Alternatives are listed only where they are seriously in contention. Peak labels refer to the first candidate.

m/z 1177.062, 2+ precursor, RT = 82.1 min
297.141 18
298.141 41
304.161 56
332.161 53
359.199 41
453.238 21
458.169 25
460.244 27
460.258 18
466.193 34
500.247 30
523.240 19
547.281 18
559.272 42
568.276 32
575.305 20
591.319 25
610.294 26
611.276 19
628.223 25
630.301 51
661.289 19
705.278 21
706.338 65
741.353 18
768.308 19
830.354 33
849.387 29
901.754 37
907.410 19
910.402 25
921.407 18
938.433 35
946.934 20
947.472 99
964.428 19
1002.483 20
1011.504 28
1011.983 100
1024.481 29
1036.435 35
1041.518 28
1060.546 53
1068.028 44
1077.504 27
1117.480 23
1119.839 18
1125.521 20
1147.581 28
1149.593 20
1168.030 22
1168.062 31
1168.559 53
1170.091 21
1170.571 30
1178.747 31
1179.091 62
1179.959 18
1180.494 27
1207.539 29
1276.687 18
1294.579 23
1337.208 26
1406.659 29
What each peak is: {"internal-PAE": 298.141, "a2": 304.161, "b2": 332.161, "y3": 359.199, "y4": 460.258, "b4": 500.247, "b5-H2O": 611.276, "internal-PAEYED": 705.278, "b7": 921.407, "y8": 947.472, "y18-H2O(2+)": 1002.483, "y18(2+)": 1011.504, "b8": 1036.435, "y9": 1060.546, "y19(2+)": 1068.028, "y10": 1147.581, "parent-H2O(2+)": 1168.062, "parent-NH3(2+)": 1168.559, "b12": 1406.659}
Candidate: W(+31.99)LPAEYEDGLSLPFGWTPSR - probable, 90%
Mods: dioxidation on W1
Calculated monoisotopic mass: 2352.1063 Da
Share of listed intensity explained: 36%
Protein: Eosinophil peroxidase (EPX, P11678)
Protein positions: 170-189
Organism: Homo sapiens
Measured neutral mass: 2352.109 Da
Order not fixed by the main ion series: P3-A4, E5-E7, G9-L10, P13-W16, P18-R20

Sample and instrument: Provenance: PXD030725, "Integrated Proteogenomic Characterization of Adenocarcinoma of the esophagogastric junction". The sample was taken from Homo sapiens. Experimental condition: material: esophagogastric junction tissue. Cleaved with trypsin. The measurements were made on autoflex.